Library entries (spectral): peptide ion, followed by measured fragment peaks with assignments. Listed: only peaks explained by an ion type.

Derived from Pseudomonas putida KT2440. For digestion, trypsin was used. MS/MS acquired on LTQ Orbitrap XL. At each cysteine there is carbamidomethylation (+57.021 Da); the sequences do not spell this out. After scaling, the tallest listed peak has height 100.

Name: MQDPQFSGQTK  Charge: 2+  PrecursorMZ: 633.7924
104.054 / 79 (imm M)
226.118 / 3 (internal PQ)
243.080 / 15 (b2-NH3)
244.093 / 28 (internal QD)
260.106 / 38 (b2)
358.107 / 5 (b3-NH3)
375.132 / 33 (b3)
433.239 / 5 (y4)
446.730 / 25 (y8++)
520.273 / 15 (y5)
667.340 / 20 (y6)
892.449 / 100 (y8)
1007.475 / 41 (y9)
Confidence: 99%

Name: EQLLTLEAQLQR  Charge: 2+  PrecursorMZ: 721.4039
175.119 / 14 (y1)
240.097 / 47 (b2-H2O)
258.108 / 66 (b2)
353.182 / 54 (b3-H2O)
371.191 / 37 (b3)
615.353 / 28 (y5)
744.399 / 46 (y6)
857.487 / 42 (y7)
958.531 / 100 (y8)
1071.614 / 48 (y9)
1184.700 / 28 (y10)
Confidence: 99%

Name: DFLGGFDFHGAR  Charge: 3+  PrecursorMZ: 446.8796
110.071 / 10 (imm H)
120.081 / 70 (imm F)
175.119 / 9 (y1)
235.107 / 100 (a2)
263.103 / 28 (b2)
294.155 / 3 (y5++)
303.178 / 22 (y3)
440.238 / 17 (y4)
453.714 / 8 (y8++)
482.226 / 28 (y9++)
587.302 / 15 (y5)
702.333 / 12 (y6)
963.439 / 3 (y9)
Confidence: 99%